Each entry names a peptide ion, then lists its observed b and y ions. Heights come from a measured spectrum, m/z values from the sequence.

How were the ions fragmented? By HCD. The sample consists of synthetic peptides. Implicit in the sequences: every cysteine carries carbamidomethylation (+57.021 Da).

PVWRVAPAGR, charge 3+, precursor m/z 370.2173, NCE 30
175.119 10% y1
197.128 5% b2
200.619 5% y4 2+
232.140 2% y2
270.158 10% b4 2+
303.178 5% y3
319.692 3% b5 2+
355.211 5% b6 2+
363.722 5% y7 2+
383.208 5% b3
400.230 25% y4
456.762 87% y8 2+
471.267 9% y5
506.296 100% y9 2+
539.309 3% b4
570.336 13% y6
638.377 2% b5
709.414 8% b6

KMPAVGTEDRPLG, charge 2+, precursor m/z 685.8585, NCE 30
260.143 15% b2
286.176 4% y3
428.233 2% b4
442.277 12% y4
472.246 2% y9 2+
527.301 3% b5
556.291 100% y11 2+
557.304 9% y5
621.811 12% y12 2+
685.370 11% b7
686.347 53% y6
787.394 9% y7
844.416 54% y8
929.440 1% b9
943.484 31% y9
1014.521 16% y10
1111.574 80% y11
1242.615 6% y12

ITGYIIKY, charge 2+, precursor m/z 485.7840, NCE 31
182.081 14% y1
215.139 47% b2
310.176 100% y2
423.260 34% y3
435.224 66% b4
536.344 19% y4
548.308 23% b5
699.408 10% y5
756.429 51% y6
857.477 76% y7

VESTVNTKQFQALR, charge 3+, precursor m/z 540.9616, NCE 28
175.119 3% y1
229.118 24% b2
288.203 1% y2
316.150 2% b3
359.240 3% y3
445.764 1% y7 2+
487.299 3% y4
496.288 2% y8 2+
553.309 12% y9 2+
602.844 9% y10 2+
634.367 6% y5
653.367 10% y11 2+
696.883 100% y12 2+
761.405 30% y13 2+
762.426 14% y6
890.521 3% y7
991.568 2% y8
1105.611 3% y9

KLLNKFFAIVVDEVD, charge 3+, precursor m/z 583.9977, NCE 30
134.045 74% y1
233.113 25% y2
242.186 4% b2
355.270 8% b3
469.313 3% b4
481.795 7% b8 2+
538.337 30% b9 2+
587.871 54% b10 2+
597.408 4% b5
637.405 19% b11 2+
694.919 100% b12 2+
744.477 4% b6
759.440 31% b13 2+
808.974 2% b14 2+
891.545 5% b7
962.582 9% b8
1075.666 16% b9
1174.735 10% b10

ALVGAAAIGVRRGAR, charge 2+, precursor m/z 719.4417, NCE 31
175.119 100% y1
185.128 50% b2
246.156 25% y2
284.197 12% b3
303.178 62% y3
412.255 25% b5
442.780 12% y8 2+
459.279 38% y4
483.293 25% b6
549.336 25% y11 2+
554.330 25% b7
577.847 12% y12 2+
627.381 25% y13 2+
632.386 75% b14 2+
979.605 25% b11
1263.764 38% b14

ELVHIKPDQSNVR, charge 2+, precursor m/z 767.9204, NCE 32
175.119 10% y1
243.134 17% b2
274.187 2% y2
342.202 2% b3
408.204 1% y7 2+
472.251 4% y8 2+
475.262 3% y4
479.261 62% b4
528.793 2% y9 2+
592.345 28% b5
597.323 41% y10 2+
603.321 36% y5
646.857 12% y11 2+
703.399 4% y12 2+
718.348 5% y6
720.440 4% b6
815.401 100% y7
932.520 4% b8
943.496 80% y8
1056.580 40% y9
1193.639 12% y10

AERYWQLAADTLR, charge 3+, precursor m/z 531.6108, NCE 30
175.119 9% y1
201.087 4% b2
288.161 1% y5 2+
288.203 4% y2
323.680 3% y6 2+
353.669 16% b5 2+
357.188 6% b3
380.222 2% y7 2+
389.251 33% y3
417.698 33% b6 2+
474.240 12% b7 2+
504.278 38% y4
509.759 4% b8 2+
520.251 8% b4
575.315 97% y5
646.352 100% y6
696.873 4% y11 2+
706.331 19% b5
759.436 39% y7
834.389 40% b6
887.495 3% y8
947.473 9% b7
1018.510 2% b8

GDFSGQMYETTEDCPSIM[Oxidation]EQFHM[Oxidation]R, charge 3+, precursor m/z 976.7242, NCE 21
320.124 14% b3
407.156 15% b4
464.178 9% b5
592.236 20% b6
654.297 16% y10 2+
723.277 27% b7
734.312 13% y11 2+
791.826 14% y12 2+
856.347 12% y13 2+
886.340 15% b8
906.871 19% y14 2+
957.395 51% y15 2+
1015.383 9% b9
1021.916 73% y16 2+
1103.448 100% y17 2+
1168.968 86% y18 2+
1232.997 21% y19 2+
1261.508 55% y20 2+
1305.024 33% y21 2+
1378.558 6% y22 2+